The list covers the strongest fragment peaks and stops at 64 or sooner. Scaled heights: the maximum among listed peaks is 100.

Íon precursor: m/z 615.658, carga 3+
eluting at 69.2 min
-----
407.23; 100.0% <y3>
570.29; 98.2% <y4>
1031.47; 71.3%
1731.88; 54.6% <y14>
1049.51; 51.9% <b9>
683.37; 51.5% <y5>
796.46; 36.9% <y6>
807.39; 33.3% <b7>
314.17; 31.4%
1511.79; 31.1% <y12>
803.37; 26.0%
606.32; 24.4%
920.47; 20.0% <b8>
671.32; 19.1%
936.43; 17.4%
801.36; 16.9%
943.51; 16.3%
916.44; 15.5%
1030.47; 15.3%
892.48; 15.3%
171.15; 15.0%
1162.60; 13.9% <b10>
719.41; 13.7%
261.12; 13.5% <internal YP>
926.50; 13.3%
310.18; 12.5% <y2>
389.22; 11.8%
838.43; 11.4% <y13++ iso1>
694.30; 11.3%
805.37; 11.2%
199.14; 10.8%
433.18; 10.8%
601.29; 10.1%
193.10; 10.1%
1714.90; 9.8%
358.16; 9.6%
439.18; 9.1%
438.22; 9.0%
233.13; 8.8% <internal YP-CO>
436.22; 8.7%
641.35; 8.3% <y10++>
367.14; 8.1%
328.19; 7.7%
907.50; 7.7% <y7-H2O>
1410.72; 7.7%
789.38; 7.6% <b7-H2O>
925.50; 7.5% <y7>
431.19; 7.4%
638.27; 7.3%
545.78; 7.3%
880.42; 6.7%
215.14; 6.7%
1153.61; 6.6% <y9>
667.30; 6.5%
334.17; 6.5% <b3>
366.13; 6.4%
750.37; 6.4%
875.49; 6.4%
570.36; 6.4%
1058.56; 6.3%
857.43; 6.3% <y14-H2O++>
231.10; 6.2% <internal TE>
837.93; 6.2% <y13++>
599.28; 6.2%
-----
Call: LGYTEKDIELLYPYK
How sure: confident
Alternatives: n/a
Mods: none | Formula: C88H133N17O26 | Share of listed intensity explained: 53% | Measured neutral mass: 1843.952 Da | Termini: one end was not made by the enzyme

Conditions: The sample analysed here came from Rattus norvegicus. Liver tissue homogenized and lyophilized; bile after 6 h perfusion; FASP digestion and desalting; nanoHPLC (UltiMate 3000) coupled to ESI-QTOF Impact II; ProteinScape label-free quantification, emPAI for bile. Sample conditions: strain: Sprague-Dawley; material: liver tissue. Digestion enzyme: trypsin. MS used: impact II.